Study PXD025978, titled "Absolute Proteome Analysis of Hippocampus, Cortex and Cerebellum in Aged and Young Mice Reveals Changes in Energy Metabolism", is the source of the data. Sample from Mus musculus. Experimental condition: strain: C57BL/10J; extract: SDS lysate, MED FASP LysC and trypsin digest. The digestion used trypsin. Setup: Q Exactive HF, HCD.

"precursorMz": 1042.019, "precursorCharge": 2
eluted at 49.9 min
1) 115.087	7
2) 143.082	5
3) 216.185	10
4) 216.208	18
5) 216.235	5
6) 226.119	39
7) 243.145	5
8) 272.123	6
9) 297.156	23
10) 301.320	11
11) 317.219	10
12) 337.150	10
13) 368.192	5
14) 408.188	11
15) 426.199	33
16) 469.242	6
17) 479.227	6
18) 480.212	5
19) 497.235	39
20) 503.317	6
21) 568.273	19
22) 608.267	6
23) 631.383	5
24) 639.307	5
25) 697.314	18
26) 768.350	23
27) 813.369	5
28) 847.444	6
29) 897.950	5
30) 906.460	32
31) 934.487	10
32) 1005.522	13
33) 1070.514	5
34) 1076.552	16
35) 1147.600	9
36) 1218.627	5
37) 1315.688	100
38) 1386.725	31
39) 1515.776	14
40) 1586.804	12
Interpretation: AAEPQAEAPAAAASSEQSVAVK, confident
Monoisotopic mass: 2082.0229 Da; Matched intensity: 84%; Cleavages seen: 15 of 21; From protein: Brain acid soluble protein 1 (Basp1, Q91XV3); Position in protein: 204-225; Protein's organism: Mus musculus
Assigned peaks:
115.09: a2
143.08: b2
226.12: PQ internal
272.12: b3
297.16: PQA internal
317.22: y3
426.20: AEPQ internal
469.24: a5
479.23: b5-H2O
480.21: b5-NH3
497.24: b5
503.32: y5
568.27: b6
631.38: y6
697.31: b7
768.35: b8
847.44: y8
897.95: y19-NH3++
906.46: y19++
934.49: y9
1005.52: y10
1076.55: y11
1147.60: y12
1218.63: y13
1315.69: y14
1386.73: y15
1515.78: y16
1586.80: y17